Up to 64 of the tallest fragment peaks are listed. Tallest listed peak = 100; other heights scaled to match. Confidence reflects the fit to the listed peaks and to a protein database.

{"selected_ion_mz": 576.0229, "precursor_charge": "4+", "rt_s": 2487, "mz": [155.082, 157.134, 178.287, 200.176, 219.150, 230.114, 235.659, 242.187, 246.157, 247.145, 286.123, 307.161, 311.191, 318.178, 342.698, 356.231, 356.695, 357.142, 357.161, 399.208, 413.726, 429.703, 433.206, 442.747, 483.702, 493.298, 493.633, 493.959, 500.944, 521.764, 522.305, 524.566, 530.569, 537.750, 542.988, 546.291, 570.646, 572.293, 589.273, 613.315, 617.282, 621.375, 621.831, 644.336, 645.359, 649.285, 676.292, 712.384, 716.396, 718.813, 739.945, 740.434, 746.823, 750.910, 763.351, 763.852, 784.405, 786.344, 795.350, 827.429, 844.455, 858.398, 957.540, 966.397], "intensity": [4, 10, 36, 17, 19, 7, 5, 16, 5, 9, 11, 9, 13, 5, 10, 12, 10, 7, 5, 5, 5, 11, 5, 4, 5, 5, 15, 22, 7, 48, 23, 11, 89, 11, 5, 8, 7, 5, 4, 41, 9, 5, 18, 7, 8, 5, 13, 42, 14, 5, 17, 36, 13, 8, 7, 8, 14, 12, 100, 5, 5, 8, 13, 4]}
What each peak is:
966.397: y8
483.702: y8++
617.282: y11++ +GPL
746.823: y14++ +GSD
795.350: y15++ +P
530.569: y15+++
649.285: y18+++ +PC(cam)V
356.231: b4
613.315: b6 +PC(cam)
307.161: b6++
712.384: b7 +V
356.695: b7++
763.351: y15-CH4SO++
786.344: y15-H2O++
357.142: internal PGSD
357.161: internal VPC(cam)
763.852: y15-CH4SO++ isotope
Suggested sequence: KAGVPC(cam)VPGSDGPLGDDM(ox)DKNR
How sure: fairly confident
Alternatives: none found
Protein's organism: Escherichia coli
Residues whose order the peaks leave open: K1-V4, P5-C6, G9-D11, G12-L14, G15-R22

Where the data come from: The biological source of the sample is Escherichia coli. The proteins had been digested by trypsin. Spectra were recorded on Orbitrap Fusion Lumos using HCD fragmentation.